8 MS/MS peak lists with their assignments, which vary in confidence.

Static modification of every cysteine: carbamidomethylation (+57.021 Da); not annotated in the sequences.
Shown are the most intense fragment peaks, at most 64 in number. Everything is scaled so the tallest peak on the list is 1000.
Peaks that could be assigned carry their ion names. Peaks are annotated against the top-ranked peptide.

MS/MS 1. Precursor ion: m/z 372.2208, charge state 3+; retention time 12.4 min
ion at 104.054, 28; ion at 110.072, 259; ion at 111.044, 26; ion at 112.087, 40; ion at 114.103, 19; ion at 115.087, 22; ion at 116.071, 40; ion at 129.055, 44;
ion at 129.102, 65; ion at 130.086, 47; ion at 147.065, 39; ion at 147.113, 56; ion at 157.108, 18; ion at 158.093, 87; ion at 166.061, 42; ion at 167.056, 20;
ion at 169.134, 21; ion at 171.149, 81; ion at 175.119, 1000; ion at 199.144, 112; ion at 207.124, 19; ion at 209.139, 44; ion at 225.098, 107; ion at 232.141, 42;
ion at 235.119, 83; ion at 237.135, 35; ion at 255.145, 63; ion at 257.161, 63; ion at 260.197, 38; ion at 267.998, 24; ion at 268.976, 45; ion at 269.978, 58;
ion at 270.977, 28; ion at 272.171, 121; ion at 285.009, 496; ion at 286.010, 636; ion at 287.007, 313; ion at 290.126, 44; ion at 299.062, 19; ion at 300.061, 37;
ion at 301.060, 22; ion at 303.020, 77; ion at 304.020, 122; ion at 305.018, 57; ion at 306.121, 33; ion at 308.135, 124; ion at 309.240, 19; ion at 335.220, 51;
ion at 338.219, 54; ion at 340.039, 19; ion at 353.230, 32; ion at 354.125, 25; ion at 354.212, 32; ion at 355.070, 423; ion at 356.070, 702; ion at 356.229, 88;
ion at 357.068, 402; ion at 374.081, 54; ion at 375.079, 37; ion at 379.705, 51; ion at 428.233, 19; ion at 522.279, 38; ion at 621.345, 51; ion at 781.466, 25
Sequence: none found

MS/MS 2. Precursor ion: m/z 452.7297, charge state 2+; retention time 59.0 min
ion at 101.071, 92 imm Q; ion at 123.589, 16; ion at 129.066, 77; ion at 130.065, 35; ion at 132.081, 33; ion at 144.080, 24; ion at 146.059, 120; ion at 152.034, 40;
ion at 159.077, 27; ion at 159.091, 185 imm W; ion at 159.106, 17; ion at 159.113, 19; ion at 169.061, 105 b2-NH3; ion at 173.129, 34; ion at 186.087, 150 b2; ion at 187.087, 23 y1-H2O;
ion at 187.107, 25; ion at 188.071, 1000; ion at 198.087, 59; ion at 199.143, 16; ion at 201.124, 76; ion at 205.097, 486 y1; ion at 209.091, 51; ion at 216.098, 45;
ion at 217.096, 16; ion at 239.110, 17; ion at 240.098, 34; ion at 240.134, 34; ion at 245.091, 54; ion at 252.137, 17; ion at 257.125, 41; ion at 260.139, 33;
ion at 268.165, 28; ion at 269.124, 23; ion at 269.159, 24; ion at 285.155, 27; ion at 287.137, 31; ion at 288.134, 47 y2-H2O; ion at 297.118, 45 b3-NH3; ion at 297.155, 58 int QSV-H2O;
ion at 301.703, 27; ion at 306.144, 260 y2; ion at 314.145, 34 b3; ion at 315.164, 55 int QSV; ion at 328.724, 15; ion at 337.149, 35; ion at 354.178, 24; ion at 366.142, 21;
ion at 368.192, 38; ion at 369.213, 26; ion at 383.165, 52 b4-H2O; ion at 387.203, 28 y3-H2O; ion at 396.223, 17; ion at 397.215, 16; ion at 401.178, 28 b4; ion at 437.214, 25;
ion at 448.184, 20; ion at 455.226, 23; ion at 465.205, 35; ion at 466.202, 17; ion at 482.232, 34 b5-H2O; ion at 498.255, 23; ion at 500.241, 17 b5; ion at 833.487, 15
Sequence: GQQSVVTW (0.99)

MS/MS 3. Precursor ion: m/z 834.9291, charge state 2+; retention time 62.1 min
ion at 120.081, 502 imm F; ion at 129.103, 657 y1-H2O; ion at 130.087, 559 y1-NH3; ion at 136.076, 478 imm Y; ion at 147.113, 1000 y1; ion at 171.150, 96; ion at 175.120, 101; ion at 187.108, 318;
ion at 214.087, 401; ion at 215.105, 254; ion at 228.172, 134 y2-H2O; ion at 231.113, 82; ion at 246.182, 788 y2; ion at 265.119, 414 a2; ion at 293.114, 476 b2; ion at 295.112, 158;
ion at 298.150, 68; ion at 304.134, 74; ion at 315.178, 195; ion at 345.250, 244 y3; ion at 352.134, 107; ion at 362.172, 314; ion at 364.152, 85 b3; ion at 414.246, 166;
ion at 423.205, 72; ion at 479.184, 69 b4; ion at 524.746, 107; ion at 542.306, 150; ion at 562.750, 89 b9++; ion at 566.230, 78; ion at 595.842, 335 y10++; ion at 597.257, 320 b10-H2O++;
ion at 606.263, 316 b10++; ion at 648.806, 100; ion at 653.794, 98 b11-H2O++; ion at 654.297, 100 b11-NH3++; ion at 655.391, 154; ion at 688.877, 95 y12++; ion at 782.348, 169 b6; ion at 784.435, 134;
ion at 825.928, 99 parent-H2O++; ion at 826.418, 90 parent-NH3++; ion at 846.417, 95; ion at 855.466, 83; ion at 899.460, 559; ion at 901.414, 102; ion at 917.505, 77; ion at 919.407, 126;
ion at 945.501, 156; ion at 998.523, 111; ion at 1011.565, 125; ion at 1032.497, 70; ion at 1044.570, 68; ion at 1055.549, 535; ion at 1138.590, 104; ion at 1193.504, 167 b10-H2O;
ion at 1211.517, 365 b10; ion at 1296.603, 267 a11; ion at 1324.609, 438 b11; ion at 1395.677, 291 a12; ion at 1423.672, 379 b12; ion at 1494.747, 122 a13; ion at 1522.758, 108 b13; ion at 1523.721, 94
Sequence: YEADFRPNMSIVVK (0.99)

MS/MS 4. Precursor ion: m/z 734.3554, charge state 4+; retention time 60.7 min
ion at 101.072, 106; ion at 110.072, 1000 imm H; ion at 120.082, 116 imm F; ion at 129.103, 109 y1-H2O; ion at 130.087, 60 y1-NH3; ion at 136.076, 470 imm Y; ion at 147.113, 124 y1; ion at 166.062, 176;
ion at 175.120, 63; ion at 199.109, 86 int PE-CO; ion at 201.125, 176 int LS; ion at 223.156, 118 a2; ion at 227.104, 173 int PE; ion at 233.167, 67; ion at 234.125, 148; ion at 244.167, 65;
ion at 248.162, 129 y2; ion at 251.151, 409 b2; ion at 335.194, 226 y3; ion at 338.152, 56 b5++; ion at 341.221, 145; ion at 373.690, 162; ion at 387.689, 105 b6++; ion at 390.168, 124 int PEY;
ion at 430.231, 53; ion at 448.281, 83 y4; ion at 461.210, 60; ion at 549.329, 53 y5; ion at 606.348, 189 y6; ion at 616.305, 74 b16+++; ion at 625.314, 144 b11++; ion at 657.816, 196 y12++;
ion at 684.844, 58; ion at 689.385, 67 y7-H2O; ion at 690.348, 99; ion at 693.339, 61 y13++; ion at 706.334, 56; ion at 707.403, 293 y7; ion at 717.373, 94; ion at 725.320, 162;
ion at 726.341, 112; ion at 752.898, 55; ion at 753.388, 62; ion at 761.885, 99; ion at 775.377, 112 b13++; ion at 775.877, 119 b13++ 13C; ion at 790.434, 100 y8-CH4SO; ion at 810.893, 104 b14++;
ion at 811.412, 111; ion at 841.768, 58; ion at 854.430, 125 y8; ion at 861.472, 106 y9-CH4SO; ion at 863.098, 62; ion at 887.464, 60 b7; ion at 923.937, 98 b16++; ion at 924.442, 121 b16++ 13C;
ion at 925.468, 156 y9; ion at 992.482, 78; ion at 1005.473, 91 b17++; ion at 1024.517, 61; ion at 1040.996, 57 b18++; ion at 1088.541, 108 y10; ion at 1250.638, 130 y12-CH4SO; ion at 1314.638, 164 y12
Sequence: LHST[Phospho]RVLGTFGYHAPEYAM[Oxidation]TGTLSTK (0.50); LHS[Phospho]TRVLGTFGYHAPEYAM[Oxidation]TGTLSTK (0.40); LHSTRVLGT[Phospho]FGYHAPEYAM[Oxidation]TGTLSTK (0.05)

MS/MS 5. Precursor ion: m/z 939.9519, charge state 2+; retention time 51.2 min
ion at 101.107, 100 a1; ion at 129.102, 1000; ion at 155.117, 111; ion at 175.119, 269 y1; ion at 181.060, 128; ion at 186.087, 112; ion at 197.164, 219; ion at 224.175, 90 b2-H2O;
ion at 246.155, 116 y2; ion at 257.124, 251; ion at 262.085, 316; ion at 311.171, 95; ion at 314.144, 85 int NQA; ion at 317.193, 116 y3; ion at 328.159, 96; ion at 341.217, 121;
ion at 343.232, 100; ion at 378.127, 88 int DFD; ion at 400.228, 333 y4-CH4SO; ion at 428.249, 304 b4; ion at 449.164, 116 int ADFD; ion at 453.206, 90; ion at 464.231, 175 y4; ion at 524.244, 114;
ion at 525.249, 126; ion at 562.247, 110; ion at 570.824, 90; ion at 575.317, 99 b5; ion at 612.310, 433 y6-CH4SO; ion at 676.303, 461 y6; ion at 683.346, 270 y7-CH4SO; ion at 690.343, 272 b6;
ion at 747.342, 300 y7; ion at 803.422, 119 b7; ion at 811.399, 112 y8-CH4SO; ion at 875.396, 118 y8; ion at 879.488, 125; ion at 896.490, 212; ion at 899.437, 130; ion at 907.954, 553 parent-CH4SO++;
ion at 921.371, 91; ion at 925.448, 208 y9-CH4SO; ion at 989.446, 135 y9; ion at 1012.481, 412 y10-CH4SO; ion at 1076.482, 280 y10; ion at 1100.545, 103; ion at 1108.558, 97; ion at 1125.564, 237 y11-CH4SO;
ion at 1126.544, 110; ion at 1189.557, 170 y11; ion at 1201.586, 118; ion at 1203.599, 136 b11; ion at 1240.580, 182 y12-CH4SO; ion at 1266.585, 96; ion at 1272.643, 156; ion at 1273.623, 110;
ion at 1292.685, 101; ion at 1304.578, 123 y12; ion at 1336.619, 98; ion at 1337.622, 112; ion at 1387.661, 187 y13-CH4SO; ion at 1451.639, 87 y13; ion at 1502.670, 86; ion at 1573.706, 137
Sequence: KIADFDLSNQAPDM[Oxidation]AAR (0.99)

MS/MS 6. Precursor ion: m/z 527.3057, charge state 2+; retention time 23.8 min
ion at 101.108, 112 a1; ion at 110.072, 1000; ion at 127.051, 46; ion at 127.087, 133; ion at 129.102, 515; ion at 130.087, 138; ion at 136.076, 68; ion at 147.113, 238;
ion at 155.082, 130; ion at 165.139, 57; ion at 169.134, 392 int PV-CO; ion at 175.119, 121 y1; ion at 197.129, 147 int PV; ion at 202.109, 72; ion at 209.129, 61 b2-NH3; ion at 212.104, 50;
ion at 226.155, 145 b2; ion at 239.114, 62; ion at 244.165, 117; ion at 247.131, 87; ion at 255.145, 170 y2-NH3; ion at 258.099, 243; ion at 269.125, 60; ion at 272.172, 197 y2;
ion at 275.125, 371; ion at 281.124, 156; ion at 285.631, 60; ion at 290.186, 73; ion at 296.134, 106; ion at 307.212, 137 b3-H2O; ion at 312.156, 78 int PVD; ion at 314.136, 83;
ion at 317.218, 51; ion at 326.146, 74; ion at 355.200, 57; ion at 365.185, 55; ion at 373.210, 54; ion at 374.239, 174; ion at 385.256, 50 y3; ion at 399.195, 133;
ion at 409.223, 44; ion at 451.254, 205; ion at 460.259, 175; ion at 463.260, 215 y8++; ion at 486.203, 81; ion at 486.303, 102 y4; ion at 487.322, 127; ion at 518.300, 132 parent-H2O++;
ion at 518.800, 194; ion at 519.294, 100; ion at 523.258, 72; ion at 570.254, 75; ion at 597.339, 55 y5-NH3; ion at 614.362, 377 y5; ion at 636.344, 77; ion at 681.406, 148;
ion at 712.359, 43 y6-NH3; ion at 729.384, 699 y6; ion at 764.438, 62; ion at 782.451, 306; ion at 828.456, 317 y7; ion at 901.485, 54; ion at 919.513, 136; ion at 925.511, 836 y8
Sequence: KPVDQTLPR (0.75); another sequence or form (0.25)

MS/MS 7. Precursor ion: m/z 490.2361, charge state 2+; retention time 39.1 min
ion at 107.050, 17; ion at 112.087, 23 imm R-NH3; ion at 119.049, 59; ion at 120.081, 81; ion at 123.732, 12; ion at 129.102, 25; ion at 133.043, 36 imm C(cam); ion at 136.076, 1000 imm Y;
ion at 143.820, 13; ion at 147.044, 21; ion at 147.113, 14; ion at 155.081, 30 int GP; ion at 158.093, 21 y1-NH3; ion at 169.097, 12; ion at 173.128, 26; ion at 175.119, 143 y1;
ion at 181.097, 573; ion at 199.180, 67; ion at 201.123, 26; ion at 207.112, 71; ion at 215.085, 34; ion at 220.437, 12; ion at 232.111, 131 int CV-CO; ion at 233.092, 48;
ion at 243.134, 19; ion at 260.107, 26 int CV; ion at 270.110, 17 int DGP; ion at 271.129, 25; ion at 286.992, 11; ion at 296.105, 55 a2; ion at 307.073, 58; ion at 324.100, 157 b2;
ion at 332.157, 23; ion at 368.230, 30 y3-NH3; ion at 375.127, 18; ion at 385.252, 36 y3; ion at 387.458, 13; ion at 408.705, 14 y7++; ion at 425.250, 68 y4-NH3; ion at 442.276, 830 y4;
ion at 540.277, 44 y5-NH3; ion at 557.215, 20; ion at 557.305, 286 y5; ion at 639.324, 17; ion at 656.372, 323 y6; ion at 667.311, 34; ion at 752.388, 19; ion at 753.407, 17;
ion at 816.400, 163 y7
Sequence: YCVDGPLR (0.50); YCVDGPIR (0.50)

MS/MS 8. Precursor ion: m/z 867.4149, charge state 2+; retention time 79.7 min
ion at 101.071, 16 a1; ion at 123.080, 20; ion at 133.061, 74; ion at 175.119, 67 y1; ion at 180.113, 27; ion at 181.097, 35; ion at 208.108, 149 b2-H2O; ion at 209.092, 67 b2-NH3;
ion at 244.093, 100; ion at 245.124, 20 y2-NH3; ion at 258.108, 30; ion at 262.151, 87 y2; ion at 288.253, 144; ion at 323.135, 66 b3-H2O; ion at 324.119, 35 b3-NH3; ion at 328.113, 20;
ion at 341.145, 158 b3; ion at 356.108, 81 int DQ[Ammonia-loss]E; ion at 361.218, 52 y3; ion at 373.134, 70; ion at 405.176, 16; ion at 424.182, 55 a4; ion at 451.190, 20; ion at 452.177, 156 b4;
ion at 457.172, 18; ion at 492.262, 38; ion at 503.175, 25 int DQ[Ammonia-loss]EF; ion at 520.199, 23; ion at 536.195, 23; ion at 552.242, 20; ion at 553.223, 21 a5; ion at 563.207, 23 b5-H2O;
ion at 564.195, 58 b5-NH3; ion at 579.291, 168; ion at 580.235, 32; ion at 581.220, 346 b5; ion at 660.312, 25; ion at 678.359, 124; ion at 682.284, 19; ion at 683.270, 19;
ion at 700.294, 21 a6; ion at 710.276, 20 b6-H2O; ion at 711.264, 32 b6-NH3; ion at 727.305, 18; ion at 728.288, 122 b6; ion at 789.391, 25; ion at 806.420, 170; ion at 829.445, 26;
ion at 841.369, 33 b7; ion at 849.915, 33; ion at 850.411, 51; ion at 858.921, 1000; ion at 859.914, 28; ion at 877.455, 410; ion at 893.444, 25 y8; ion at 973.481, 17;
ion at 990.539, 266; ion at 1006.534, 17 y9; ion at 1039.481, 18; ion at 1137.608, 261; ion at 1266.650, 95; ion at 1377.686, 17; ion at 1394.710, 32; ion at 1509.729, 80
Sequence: QPDQ[Ammonia-loss]EFLAQVSM[Oxidation]VSR (0.50); another sequence or form (0.50)

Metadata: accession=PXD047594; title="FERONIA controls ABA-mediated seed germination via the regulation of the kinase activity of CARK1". The sample under study is from Arabidopsis thaliana. The study asks how the receptor-like kinase FERONIA controls ABA-mediated seed germination through the cytoplasmic kinase CARK1. The single deposited run is an LC-MS/MS analysis of CARK1 protein pulled down by immunoprecipitation, used to map the residues that FER phosphorylates. Proteins were proteolysed with trypsin. Fragmentation by HCD; spectra measured on Q Exactive HF.